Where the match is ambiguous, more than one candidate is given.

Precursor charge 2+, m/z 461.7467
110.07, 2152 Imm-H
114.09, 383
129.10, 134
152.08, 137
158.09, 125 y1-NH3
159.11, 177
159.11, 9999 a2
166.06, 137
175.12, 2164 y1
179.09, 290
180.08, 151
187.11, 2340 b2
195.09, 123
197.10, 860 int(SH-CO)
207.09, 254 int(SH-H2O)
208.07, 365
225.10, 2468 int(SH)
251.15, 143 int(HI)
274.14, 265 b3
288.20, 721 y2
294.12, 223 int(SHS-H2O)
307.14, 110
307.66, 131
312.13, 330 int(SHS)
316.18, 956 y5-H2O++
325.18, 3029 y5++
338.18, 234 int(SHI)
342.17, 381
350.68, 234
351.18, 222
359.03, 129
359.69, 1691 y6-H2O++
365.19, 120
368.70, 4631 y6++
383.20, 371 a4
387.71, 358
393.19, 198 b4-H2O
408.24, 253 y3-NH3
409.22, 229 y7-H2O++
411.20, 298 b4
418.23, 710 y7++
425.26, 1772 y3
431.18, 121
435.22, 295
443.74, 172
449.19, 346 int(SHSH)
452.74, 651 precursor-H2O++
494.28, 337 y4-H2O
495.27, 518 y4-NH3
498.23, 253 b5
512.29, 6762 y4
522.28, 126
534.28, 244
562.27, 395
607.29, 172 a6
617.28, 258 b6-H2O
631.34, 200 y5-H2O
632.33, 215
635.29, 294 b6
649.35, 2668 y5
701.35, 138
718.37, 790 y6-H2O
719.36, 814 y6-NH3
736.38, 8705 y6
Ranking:
1. SVSHSHIR, 0.99
Formula: C38H63N15O12
Bonds covered: 7 of 7
Taxon: Dehalobacter restrictus
Measured neutral mass: 921.479 Da
Termini: one end was not made by the enzyme
Order not fixed by the main ion series: none

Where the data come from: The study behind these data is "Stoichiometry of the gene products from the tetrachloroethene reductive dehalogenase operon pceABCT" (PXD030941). The material is from Dehalobacter restrictus. The protease used was trypsin. Spectra were recorded on Orbitrap Exploris 480 using HCD fragmentation.